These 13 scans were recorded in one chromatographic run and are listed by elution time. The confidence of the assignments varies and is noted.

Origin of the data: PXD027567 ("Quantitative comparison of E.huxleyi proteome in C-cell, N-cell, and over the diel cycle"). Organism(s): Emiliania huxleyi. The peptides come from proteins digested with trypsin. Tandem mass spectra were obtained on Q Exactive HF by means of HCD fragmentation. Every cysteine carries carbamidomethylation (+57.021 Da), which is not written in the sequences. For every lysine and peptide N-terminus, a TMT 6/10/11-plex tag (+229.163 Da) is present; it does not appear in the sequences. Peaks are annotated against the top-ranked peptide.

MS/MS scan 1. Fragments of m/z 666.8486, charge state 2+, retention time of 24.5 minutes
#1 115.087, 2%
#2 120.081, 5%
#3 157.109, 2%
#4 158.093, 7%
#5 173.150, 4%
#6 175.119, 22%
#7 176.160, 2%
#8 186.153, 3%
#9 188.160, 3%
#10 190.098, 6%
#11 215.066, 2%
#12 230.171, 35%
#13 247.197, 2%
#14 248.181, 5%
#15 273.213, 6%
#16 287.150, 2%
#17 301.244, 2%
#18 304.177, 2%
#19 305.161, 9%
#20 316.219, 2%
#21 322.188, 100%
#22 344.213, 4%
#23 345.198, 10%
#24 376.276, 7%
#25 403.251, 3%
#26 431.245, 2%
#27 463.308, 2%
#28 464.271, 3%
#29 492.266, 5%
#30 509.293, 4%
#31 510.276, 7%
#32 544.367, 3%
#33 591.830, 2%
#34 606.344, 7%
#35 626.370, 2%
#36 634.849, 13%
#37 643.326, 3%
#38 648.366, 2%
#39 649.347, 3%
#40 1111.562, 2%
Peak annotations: 230.171 is cleaved tag, 634.849 is precursor-CH4SO 2+, 376.276 is y_1, 344.213 is b_1, 403.251 is a_2, 643.326 is b_4-CH4SO, 431.245 is b_2, 316.219 is a_1, 626.370 is y_3, 463.308 is y_2
Proposed sequence: NSM[Oxidation]EYSK - 65% or anything else - 35%

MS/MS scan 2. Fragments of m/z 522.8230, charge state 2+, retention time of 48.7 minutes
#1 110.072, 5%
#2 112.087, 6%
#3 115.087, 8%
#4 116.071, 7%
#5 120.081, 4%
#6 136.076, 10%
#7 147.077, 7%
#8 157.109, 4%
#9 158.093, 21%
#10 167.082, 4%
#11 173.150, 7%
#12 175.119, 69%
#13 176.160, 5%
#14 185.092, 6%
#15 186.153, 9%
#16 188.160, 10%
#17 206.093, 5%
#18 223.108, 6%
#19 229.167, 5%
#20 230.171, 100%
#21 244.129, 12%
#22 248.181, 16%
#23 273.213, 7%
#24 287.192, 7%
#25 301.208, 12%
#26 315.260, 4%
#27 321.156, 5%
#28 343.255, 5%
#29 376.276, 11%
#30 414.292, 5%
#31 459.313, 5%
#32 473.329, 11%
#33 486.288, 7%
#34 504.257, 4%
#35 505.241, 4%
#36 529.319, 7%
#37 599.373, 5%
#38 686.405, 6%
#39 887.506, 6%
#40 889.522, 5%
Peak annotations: 230.171 is cleaved tag, 175.119 is y_1, 158.093 is y_1-NH3, 301.208 is b_1, 486.288 is b_3, 273.213 is a_1, 686.405 is b_5, 112.087 is immonium R-NH3, 599.373 is b_4, 157.109 is y_1-H2O
Proposed sequence: AQGISALR - 70% or anything else - 30%

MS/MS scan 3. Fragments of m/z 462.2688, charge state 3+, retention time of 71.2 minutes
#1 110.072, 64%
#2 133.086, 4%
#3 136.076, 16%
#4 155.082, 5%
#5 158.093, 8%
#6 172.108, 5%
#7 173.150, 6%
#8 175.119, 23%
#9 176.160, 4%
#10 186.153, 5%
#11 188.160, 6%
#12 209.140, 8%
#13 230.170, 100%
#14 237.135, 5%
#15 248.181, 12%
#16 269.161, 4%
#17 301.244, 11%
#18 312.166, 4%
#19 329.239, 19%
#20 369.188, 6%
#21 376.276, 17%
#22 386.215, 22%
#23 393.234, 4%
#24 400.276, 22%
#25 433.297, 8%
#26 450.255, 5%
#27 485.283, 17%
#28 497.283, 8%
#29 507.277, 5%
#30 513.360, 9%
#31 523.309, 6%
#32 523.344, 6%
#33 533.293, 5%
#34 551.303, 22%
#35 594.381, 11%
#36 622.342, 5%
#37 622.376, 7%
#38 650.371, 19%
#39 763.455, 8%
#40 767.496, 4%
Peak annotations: 230.170 is cleaved tag, 110.072 is immonium H, 175.119 is y_1, 551.303 is b_3, 386.215 is y_4, 650.371 is b_4, 485.283 is y_5, 136.076 is immonium Y, 763.455 is b_5, 158.093 is y_1-NH3, 209.140 is internal HV-CO, 622.376 is a_4, 369.188 is y_4-NH3, 523.309 is a_3, 622.342 is y_6, 450.255 is b_2, 237.135 is internal HV, 155.082 is internal GP, 533.293 is b_3-H2O, 312.166 is y_3-NH3, 393.234 is b_1
Proposed sequence: YGTVLHVGPGR - 99%
Elemental formula: C60[13C]4H102N17[15N]O16 | Theoretical neutral mass: 1383.7826 Da | Mass error: +1.4 ppm | Residues whose order the peaks leave open: G8-G10

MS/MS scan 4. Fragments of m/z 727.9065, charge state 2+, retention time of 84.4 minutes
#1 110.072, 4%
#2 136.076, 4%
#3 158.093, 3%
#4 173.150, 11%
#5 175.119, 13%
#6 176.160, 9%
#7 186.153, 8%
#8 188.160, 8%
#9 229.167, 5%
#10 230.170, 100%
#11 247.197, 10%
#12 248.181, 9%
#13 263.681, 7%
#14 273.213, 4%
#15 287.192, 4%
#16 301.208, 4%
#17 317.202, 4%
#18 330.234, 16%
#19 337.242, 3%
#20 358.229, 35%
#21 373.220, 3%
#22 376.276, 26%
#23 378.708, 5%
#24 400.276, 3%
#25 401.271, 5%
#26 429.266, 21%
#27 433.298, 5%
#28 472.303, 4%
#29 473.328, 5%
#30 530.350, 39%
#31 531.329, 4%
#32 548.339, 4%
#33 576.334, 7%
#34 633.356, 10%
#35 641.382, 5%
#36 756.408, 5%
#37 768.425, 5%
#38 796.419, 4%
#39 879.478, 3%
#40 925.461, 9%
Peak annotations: no ion series assigned
Proposed sequence: unidentified

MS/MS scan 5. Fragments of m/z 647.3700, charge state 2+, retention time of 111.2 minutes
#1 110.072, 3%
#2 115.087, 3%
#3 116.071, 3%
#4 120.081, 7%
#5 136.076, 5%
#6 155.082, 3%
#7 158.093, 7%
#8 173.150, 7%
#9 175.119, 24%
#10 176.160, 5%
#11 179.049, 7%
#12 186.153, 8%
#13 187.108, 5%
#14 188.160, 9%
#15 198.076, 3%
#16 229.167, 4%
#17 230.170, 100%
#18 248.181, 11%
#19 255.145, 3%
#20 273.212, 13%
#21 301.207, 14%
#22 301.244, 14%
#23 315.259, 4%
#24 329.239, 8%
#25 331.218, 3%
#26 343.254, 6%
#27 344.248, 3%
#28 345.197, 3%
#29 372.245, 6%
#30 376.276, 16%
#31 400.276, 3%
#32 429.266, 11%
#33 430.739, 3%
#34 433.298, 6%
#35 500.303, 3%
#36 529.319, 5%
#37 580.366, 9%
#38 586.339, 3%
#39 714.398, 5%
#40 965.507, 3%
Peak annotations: 230.170 is cleaved tag, 175.119 is y_1, 301.244 is a_1, 329.239 is b_1, 120.081 is immonium F, 158.093 is y_1-NH3, 529.319 is b_3, 965.507 is y_9, 400.276 is b_2
Proposed sequence: VAETFTAAVR - 40% or anything else - 60%

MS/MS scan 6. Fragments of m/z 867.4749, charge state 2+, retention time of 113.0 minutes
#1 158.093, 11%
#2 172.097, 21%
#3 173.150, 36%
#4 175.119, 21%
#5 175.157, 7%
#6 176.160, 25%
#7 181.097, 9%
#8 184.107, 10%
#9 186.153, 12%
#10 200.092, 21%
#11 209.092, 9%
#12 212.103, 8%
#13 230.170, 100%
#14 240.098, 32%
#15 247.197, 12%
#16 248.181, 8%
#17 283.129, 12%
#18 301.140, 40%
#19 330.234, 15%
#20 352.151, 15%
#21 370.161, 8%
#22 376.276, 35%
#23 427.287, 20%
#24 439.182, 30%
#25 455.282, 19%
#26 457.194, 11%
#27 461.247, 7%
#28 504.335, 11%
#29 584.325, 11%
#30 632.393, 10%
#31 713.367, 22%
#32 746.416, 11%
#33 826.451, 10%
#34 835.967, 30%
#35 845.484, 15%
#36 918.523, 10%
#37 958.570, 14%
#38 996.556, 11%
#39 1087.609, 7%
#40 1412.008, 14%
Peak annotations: no ion series assigned
Proposed sequence: no confident match

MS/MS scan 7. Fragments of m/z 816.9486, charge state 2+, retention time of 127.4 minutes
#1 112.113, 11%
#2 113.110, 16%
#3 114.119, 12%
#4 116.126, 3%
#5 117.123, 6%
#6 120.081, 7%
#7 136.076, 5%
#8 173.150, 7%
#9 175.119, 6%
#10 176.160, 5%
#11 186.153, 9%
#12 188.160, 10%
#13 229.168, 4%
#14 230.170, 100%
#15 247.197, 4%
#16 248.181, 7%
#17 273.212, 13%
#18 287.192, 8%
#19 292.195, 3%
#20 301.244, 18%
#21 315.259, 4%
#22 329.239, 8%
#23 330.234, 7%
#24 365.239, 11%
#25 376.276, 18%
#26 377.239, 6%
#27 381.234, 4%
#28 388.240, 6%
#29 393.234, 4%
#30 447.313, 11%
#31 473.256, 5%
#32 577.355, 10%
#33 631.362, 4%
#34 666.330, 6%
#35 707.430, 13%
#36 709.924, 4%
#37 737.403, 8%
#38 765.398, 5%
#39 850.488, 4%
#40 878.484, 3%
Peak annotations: no ion series assigned
Proposed sequence: no peptide assigned

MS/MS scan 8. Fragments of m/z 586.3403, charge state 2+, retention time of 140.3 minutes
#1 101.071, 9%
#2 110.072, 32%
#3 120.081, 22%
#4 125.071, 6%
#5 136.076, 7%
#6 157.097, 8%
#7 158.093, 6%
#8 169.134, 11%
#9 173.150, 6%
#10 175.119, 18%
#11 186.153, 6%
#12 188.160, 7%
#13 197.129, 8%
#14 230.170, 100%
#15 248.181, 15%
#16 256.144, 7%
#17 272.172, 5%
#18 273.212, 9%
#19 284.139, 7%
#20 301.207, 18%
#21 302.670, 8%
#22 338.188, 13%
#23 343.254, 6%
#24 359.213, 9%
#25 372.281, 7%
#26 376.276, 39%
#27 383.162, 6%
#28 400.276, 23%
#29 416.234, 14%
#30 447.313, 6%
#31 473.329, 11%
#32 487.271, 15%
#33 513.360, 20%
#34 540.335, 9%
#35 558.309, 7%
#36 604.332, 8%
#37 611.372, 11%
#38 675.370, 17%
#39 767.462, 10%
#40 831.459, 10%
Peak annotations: no ion series assigned
Proposed sequence: none found

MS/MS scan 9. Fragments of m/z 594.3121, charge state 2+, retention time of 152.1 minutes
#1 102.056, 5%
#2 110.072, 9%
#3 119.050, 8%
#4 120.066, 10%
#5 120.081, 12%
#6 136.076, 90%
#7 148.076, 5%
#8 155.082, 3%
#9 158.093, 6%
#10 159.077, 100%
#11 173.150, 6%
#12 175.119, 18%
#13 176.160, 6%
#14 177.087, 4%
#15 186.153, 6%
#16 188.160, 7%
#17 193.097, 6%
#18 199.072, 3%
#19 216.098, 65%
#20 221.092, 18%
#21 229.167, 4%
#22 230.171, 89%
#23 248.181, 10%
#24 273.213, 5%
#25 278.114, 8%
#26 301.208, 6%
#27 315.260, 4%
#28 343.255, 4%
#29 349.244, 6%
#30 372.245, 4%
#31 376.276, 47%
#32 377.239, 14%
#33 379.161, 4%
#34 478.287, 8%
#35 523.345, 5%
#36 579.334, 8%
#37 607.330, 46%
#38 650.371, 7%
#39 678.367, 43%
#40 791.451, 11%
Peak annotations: 159.077 is y_2-H2O, 136.076 is immonium Y, 230.171 is cleaved tag, 216.098 is y_3-H2O, 607.330 is b_3, 678.367 is b_4, 221.092 is internal YG, 377.239 is b_1, 120.081 is immonium F, 791.451 is b_5, 120.066 is y_1, 278.114 is internal YGG, 579.334 is a_3, 478.287 is b_2, 650.371 is a_4, 349.244 is a_1, 193.097 is internal YG-CO, 102.056 is y_1-H2O, 177.087 is y_2, 379.161 is y_4-H2O
Proposed sequence: FTEAIYGGT - 90%
Elemental formula: C52[13C]4H83N10[15N]O17 | Theoretical neutral mass: 1186.6073 Da | Mass error: +2.0 ppm | Residues whose order the peaks leave open: Y6-G7

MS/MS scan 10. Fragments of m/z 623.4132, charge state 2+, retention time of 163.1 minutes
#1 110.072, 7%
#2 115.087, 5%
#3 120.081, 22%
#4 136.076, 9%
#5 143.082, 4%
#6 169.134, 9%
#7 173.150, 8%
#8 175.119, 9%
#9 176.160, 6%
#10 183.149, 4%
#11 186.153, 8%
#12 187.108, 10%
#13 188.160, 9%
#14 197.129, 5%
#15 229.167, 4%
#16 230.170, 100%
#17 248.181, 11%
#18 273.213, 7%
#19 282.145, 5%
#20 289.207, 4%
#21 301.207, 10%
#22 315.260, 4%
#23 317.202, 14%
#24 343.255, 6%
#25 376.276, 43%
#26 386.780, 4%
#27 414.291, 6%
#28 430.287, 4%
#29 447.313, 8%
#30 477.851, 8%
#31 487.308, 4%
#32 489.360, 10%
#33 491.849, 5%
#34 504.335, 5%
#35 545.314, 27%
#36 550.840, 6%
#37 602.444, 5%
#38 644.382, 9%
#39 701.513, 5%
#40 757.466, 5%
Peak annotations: 230.170 is cleaved tag, 376.276 is y_1, 545.314 is b_3, 317.202 is b_1, 489.360 is y_2, 644.382 is b_4, 757.466 is b_5, 701.513 is y_4, 602.444 is y_3, 289.207 is a_1, 430.287 is b_2
Proposed sequence: SIDVLLK - 90%
Elemental formula: C52[13C]8H106N10[15N]2O15 | Theoretical neutral mass: 1244.8110 Da | Mass error: +0.7 ppm | Residues whose order the peaks leave open: none

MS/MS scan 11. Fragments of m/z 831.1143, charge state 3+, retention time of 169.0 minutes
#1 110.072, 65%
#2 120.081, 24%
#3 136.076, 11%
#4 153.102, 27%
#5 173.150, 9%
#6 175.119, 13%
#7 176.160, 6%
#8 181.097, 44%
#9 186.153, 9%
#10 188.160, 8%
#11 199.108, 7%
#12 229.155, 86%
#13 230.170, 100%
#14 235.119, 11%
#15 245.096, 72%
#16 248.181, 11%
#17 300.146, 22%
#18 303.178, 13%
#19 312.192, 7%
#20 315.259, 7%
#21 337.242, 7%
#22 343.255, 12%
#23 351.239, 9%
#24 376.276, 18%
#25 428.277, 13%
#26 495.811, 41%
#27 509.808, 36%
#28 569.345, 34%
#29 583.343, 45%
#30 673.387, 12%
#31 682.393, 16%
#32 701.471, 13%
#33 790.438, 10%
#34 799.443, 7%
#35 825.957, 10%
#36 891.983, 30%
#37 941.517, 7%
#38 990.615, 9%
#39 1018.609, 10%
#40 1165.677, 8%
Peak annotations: no ion series assigned
Proposed sequence: no reliable match

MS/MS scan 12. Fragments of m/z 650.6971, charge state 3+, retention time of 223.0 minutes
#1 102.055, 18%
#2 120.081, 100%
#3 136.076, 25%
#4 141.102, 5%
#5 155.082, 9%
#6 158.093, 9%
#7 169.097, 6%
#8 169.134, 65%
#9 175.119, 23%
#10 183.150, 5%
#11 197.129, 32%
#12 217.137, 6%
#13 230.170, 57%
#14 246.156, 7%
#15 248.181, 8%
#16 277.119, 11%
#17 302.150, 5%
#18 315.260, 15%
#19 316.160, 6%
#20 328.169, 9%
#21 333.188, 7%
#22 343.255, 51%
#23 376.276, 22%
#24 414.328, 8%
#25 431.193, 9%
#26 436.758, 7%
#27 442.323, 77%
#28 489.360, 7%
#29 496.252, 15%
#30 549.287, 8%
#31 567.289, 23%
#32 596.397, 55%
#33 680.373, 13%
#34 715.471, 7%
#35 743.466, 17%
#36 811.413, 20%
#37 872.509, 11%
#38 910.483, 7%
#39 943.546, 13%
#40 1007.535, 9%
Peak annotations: no ion series assigned
Proposed sequence: unidentified

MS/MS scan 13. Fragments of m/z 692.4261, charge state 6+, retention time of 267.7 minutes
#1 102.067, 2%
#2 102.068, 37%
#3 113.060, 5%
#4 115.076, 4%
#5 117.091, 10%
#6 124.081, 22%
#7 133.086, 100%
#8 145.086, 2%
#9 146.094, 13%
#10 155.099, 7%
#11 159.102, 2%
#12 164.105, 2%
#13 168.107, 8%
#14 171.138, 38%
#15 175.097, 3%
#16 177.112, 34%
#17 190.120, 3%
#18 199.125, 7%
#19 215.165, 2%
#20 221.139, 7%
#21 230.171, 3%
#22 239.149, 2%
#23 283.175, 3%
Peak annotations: no ion series assigned
Proposed sequence: no reliable match